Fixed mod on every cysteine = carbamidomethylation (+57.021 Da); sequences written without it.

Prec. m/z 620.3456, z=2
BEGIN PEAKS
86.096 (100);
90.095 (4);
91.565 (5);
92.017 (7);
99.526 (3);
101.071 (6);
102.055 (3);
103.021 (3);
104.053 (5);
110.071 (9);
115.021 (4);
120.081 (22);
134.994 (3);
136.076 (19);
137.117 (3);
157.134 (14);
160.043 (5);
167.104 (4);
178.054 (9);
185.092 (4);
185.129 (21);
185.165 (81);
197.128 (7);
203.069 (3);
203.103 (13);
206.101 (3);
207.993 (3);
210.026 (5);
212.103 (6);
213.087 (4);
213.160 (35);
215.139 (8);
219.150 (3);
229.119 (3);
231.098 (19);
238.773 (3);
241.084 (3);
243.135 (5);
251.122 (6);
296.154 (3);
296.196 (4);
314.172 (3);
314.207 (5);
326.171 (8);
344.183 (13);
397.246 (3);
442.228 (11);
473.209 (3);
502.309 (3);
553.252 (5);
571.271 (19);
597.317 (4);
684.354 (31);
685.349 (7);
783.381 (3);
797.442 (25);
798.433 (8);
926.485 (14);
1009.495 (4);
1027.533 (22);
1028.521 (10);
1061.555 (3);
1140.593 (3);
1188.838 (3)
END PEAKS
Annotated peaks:
ion	m/z
y1	185.13
y2	314.17
y3	442.23
y4	571.27
y5	684.35
y6	797.44
y7	926.49
y8	1027.53
y9	1140.59
b2	213.16
b3	314.21
y2-H2O	296.15
y4-H2O	553.25
b3-H2O	296.20
a2	185.17
LT-H2O internal	197.13
TE-CO internal	203.10
TE-H2O internal	213.09
LT internal	215.14
TE internal	231.10
EL internal	243.14
LTE-H2O internal	326.17
LTE internal	344.18
imm(L/I)	86.10
imm(Q)	101.07
imm(E)	102.06
Suggested sequence: VLTELLEQER(+10.01) (99%)
Modifications: a heavy SILAC label on R10; Elemental formula: C47[13C]6H92N10[15N]4O19; Mass error: +1.7 ppm; Protein: Treacle protein (TCOF1, Q13428); Residues: 1318-1327; Organism: Homo sapiens; Measured neutral mass: 1238.677 Da; Residues the ladder does not order: none

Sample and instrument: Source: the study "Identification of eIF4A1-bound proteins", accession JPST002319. The specimen is from Homo sapiens. Recorded for this sample: strain: HEK293; material: cells; extract: streptavidin pulldown; silac mix: light naive cells vs heavy SBP-tagged eIF4A1-expressing cells. Digestion enzyme: trypsin. What were the spectra measured on? Q Exactive.